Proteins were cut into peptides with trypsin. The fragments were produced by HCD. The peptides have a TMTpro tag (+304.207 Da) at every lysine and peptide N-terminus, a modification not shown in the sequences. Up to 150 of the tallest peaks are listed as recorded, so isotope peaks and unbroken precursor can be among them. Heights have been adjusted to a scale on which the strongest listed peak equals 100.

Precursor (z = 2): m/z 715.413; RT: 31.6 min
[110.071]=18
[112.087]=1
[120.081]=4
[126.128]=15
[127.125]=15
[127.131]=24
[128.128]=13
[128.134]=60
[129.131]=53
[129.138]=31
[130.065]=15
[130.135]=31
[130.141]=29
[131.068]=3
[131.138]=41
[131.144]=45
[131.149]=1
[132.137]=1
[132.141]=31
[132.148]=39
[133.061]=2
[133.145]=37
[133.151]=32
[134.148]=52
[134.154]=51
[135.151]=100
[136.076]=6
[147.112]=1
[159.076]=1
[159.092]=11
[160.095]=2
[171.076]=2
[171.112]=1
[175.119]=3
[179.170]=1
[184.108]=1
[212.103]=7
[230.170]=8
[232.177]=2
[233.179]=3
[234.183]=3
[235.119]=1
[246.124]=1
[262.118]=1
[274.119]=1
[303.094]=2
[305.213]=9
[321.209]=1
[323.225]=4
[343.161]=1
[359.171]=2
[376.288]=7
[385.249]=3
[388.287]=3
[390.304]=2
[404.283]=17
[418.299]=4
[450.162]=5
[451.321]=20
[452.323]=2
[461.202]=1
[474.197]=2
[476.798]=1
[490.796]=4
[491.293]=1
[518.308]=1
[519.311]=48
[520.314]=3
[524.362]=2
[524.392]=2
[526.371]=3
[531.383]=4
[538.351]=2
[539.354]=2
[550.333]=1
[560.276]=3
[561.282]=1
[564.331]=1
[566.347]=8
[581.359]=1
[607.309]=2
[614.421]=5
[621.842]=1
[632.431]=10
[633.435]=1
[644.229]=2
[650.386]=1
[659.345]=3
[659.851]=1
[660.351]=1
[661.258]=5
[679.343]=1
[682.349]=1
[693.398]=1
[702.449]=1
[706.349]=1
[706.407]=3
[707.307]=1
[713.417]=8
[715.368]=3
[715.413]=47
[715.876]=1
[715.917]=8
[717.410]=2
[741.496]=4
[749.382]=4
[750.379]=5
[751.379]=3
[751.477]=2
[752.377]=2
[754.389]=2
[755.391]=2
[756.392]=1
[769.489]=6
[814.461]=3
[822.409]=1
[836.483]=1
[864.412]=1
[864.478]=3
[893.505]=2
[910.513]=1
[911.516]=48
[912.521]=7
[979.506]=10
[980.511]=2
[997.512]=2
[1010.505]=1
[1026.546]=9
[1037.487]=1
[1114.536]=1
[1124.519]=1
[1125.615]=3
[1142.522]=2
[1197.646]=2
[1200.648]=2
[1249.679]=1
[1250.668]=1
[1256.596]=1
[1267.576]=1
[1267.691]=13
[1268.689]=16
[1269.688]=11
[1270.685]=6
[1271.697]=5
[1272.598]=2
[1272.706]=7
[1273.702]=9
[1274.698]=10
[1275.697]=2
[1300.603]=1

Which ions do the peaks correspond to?
mz,ion
451.321,y1
566.347,y2
713.417,y3
814.461,y4
911.516,y5
1026.546,y6
404.283,b1
519.311,b2
717.410,b4
864.478,b5
979.506,b6
893.505,y5-18
376.288,a1
836.483,a5
706.407,prec-18^2+
715.413,prec^2+
461.202,DPTF internal
120.081,Imm-F
305.213,cleaved tag
126.128,reporter
127.125,reporter
127.131,reporter
128.128,reporter
128.134,reporter
129.131,reporter
129.138,reporter
130.135,reporter
130.141,reporter
131.138,reporter
131.144,reporter
131.149,reporter
132.137,reporter
132.141,reporter
132.148,reporter
133.145,reporter
133.151,reporter
134.148,reporter
134.154,reporter
135.151,reporter
452.323,y1 M+1
520.314,b2 M+1
715.917,prec^2+ M+1
912.521,y5 M+1
980.511,b6 M+1

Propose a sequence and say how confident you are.
VDPTFDK
Est. probability: 0.99

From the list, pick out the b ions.
b1, b2, b4, b5 and b6.

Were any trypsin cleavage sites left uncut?
Missed cleavages: none.

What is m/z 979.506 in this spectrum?
m/z 979.506, ion b6, the first 6 residues (VDPTFD), charge 1+.

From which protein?
Mitochondrial import inner membrane translocase subunit TIM44 (Timm44, O35857), residues 306 to 312.